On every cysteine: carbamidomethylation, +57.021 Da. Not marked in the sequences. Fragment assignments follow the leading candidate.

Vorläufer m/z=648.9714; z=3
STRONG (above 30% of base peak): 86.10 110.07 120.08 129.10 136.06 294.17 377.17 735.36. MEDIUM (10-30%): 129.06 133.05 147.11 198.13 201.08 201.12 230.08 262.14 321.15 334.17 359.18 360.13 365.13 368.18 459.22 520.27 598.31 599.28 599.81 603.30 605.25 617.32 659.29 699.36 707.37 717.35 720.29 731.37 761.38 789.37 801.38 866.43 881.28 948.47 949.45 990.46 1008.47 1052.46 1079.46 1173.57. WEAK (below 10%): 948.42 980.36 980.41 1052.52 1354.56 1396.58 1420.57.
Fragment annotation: 147.11 is y1 | 1008.47 is y9 | 294.17 is b2 | 520.27 is b4 | 735.36 is b6 | 368.18 is b6++ | 1052.46 is b9 | 129.10 is y1-H2O | 201.12 is y2-NH3 | 990.46 is y9-H2O | 603.30 is b5-H2O | 717.35 is b6-H2O | 359.18 is b6-H2O++ | 110.07 is a1 | 707.37 is a6 | 230.08 is int DN | 86.10 is imm L/I | 120.08 is imm F
Peptide call: HRPETNMADLDNFDAAK 0.90
Elemental formula: C81H125N25O29S | Calculated monoisotopic mass: 1943.8796 Da | Precursor error: +6.6 ppm | Intensity explained: 50% | Cleavages seen: 6 of 16 | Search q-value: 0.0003 | Order taken from the database: H1-R2, P3-E4, T5-N6, M7-A8, L10-A16

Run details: Phosphopeptide enrichment by HAMMOC (hydroxy acid-modified metal oxide chromatography) followed by LC-MS/MS; some runs analyse a precipitate fraction. The protease used was trypsin.